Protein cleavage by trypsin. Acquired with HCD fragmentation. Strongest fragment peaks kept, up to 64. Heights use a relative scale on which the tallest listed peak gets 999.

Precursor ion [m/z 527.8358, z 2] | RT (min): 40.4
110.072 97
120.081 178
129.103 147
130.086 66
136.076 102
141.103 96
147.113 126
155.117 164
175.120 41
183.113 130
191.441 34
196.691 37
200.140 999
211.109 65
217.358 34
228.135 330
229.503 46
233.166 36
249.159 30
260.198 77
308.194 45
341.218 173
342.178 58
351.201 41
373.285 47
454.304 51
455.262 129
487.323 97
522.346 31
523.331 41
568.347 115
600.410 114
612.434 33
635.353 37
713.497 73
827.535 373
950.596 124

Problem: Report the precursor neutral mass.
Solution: Subtract 1.00728 from the m/z and multiply the result by 2: 1053.657 Da.

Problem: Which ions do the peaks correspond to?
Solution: y1 +K 147.113, y2 +L 260.198, y3 +I 373.285, y4 +N 487.323, y5 +L 600.410, y6 +I 713.497, y7 +N 827.535, b2 +NI 228.135, b3 +N 342.178, b4 +I 455.262, b5 +L 568.347, y1-18 129.103, y1-17 130.086, b2-17 211.109, a2 200.140, int(INI) 341.218, int(INIL) 454.304

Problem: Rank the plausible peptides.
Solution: NINILNILK, 0.98